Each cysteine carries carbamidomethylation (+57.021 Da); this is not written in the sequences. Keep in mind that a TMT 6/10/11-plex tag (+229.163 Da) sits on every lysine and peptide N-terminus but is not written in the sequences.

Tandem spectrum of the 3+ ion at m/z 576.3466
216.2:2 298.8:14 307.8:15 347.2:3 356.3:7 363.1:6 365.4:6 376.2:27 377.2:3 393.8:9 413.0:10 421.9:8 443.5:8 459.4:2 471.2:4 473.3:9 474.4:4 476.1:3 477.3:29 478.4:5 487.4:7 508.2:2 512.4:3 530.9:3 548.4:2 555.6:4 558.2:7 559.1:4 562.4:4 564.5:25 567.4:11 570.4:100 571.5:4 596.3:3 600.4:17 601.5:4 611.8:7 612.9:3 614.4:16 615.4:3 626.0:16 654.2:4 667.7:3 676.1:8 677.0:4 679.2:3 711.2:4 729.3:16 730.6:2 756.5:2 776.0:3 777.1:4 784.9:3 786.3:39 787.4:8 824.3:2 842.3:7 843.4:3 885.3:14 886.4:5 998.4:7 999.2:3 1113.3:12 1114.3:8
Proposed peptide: GSLLWVLDHTK
Conf.: 99%
Mods: only the fixed ones
Chemical formula: C75[13C]8H133N17[15N]2O20
Calculated monoisotopic mass: 1726.0183 Da
Matched intensity: 68%
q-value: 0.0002
From protein: DNA mismatch repair protein Msh3 (MSH3, P20585)
Species: Homo sapiens
Neutral mass: 1726.018 Da
Ion assignments: 376.2 y1, 477.3 y2, 614.4 y3, 307.8 y3^2+, 729.3 y4, 842.3 y5, 421.9 y5^2+, 471.2 y6^2+, 564.5 y7^2+, 487.4 b3, 600.4 b4, 786.3 b5, 393.8 b5^2+, 885.3 b6, 443.5 b6^2+, 626.0 b9^2+, 596.3 y3-H2O, 413.0 y5-H2O^2+, 570.4 prec-H2O^3+, 377.2 y1 M+1, 478.4 y2 M+1, 601.5 b4 M+1, 615.4 y3 M+1, 787.4 b5 M+1, 843.4 y5 M+1, 886.4 b6 M+1

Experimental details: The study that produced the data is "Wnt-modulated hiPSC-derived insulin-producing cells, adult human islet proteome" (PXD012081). Sample: Homo sapiens. enzyme=trypsin. For these measurements the instrument was Orbitrap Fusion and fragmentation was done by CID. Fragment m/z values are accurate only to about 0.5.